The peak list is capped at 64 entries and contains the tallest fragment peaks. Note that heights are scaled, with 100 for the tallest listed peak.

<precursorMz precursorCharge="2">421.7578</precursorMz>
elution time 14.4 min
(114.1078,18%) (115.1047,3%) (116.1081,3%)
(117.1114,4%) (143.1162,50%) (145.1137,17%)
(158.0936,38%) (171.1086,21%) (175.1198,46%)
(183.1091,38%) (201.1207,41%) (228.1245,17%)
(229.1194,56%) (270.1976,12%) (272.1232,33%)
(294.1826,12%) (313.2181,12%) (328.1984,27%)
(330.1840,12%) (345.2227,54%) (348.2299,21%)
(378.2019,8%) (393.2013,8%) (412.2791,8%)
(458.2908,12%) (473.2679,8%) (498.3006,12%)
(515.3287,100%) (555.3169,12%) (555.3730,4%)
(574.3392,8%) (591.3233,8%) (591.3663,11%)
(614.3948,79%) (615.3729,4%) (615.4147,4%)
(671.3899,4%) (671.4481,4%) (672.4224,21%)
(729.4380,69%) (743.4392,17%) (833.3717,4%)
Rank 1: LDVGIGLR
Confidence: high, 99%
Other contenders: none
PTMs: none | Formula: C37H67N11O11 | Calculated mass: 841.5022 Da | Mass error: -1.3 ppm | Matched intensity: 63% | Backbone bonds with an ion: 7 of 7 | Precursor neutral mass: 841.501 Da | Order taken from the database: none
Assigned peaks: 158.0936: y_1-NH3, 175.1198: y_1, 201.1207: a_2, 229.1194: b_2, 270.1976: y_2-H2O, 272.1232: DVG internal, 328.1984: b_3, 345.2227: y_3, 458.2908: y_4, 498.3006: b_5, 515.3287: y_5, 555.3169: b_6, 614.3948: y_6, 729.4380: y_7

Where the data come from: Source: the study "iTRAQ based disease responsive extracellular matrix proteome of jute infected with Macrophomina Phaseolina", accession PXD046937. The sample derives from Corchorus olitorius. Sample conditions: run type: fraction series; material: seedling extracellular matrix; extract: CaCl2-extracted cell wall proteins; itraq mix: uninfected control (114), Macrophomina phaseolina infected 24 h (115), 48 h (116), 96 h (117); fraction: SCX fraction 8. The digest was prepared with trypsin. Which instrument? TripleTOF 6600.